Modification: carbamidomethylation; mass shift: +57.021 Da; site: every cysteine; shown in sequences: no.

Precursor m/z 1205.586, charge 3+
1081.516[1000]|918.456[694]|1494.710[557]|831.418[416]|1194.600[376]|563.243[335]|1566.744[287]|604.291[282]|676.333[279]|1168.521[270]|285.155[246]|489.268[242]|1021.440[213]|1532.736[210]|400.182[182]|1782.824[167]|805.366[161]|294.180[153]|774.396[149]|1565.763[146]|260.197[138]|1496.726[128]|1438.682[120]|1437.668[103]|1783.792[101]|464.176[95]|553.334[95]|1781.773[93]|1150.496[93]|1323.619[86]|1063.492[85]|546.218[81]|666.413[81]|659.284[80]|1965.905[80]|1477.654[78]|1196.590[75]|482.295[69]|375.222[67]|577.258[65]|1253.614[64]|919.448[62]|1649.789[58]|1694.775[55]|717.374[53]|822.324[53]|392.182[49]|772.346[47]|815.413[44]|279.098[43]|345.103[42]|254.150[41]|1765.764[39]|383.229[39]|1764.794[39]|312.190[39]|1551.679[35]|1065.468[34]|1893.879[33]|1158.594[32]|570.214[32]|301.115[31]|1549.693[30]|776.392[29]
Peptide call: NAVDYIETDFPITAVAISEAGNEIYSGGIDNDIK
Assignment confidence: confident, 99%
Modifications: none; Formula: C159H244N38O58; Theoretical neutral mass: 3613.7312 Da; Matched intensity: 81%; Backbone bonds with an ion: 23 of 33; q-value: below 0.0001; Species: Sordaria macrospora; Neutral mass: 3613.736 Da; Residues the ladder does not order: N1-V3, T8-D9, P11-V15, A16-S18, I33-K34
Fragment annotation:
- y2, 260.197
- y3, 375.222
- y4, 489.268
- y5, 604.291
- y6, 717.374
- y7, 774.396
- y8, 831.418
- y9, 918.456
- y10, 1081.516
- y11, 1194.600
- y12, 1323.619
- y13, 1437.668
- y14, 1494.710
- y15, 1565.763
- y16, 1694.775
- y19, 1965.905
- b3, 285.155
- b4, 400.182
- b5, 563.243
- b6, 676.333
- b7, 805.366
- b9, 1021.440
- b10, 1168.521
- b15, 1649.789
- y10-H2O, 1063.492
- y14-NH3, 1477.654
- y17-NH3, 1764.794
- b5-NH3, 546.218
- b10-H2O, 1150.496
- b14-H2O, 1532.736
- int DY, 279.098
- int PIT-H2O, 294.180
- int GNE, 301.115
- int PIT, 312.190
- int DND, 345.103
- int PITA, 383.229
- int DYI, 392.182
- int PITAV, 482.295
- int PITAVA, 553.334
- y13 isotope, 1438.682

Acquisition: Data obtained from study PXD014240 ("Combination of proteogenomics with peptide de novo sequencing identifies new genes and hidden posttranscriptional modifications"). Sample source (organism): Sordaria macrospora. Experimental condition: strain: R19027 (wild type); genotype: wild type; genome: PRJNA391581; material: mycelium; time: 7 days; medium: BMM liquid medium; method: trypsin digestion, pH 8. The protease used was trypsin.